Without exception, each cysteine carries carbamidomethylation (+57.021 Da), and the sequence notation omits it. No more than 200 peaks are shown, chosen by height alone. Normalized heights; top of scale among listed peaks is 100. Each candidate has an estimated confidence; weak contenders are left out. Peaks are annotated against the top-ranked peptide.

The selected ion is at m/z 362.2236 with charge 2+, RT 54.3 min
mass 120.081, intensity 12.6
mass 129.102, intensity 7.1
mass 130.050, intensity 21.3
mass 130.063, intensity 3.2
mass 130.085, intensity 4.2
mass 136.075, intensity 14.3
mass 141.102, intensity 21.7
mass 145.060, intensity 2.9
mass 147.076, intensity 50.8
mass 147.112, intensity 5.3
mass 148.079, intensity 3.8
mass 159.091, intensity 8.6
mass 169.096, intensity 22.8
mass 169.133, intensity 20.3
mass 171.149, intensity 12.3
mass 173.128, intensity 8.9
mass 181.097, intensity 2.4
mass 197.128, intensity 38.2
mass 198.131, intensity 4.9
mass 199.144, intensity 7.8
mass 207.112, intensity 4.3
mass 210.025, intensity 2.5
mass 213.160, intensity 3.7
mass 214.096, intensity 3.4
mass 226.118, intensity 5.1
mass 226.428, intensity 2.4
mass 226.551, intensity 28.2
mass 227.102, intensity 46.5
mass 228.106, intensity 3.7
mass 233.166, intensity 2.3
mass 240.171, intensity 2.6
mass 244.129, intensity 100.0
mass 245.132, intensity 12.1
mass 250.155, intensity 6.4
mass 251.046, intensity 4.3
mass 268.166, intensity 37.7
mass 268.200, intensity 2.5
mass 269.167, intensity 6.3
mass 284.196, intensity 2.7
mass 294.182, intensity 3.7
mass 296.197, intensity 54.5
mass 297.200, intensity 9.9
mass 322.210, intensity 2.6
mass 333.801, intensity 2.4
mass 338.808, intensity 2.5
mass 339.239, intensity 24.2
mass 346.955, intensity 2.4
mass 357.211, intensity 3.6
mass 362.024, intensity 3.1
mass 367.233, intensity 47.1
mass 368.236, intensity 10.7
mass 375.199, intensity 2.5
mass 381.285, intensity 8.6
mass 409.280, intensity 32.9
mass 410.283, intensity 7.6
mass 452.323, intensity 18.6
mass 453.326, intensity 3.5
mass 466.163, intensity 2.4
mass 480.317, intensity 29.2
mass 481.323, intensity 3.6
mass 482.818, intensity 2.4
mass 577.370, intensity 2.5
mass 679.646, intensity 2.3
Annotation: 147.076 y1 +Q, 244.129 y2 +P, 357.211 y3 +L, 169.096 b2 +AP, 268.166 b3 +V, 367.233 b4 +V, 480.317 b5 +L, 577.370 b6 +P, 130.050 y1-NH3, 226.118 y2-H2O, 227.102 y2-NH3, 250.155 b3-H2O, 141.102 a2, 240.171 a3, 339.239 a4, 452.323 a5, 169.133 int PV-CO, 171.149 int VV-CO, 197.128 int PV, 199.144 int VV, 213.160 int VL, 296.197 int PVV, 409.280 int PVVL, 148.079 y1 M+1, 198.131 int PV M+1, 228.106 y2-NH3 M+1, 245.132 y2 M+1, 269.167 b3 M+1, 297.200 int PVV M+1, 368.236 b4 M+1, 410.283 int PVVL M+1, 453.326 a5 M+1, 481.323 b5 M+1
Leading candidate: APVVLPQ
Confidence: 0.95
PTMs: none; Calculated monoisotopic mass: 722.4327 Da; Error: -0.0 ppm; Explained intensity: 81%; Bond coverage: 5 of 6; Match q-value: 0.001; Organism: Fervidobacterium changbaicum; Precursor neutral mass: 722.433 Da; Order not shown by the fragments: A1-P2

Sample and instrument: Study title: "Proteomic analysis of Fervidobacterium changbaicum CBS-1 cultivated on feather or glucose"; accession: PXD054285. Taxonomy: Fervidobacterium changbaicum. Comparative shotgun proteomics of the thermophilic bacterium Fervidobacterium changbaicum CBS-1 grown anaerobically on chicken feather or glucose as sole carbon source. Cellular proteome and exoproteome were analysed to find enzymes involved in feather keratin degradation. Sample conditions: strain: CBS-1; genome: CP026721. The protease used was trypsin. Instrument: Orbitrap Exploris 480.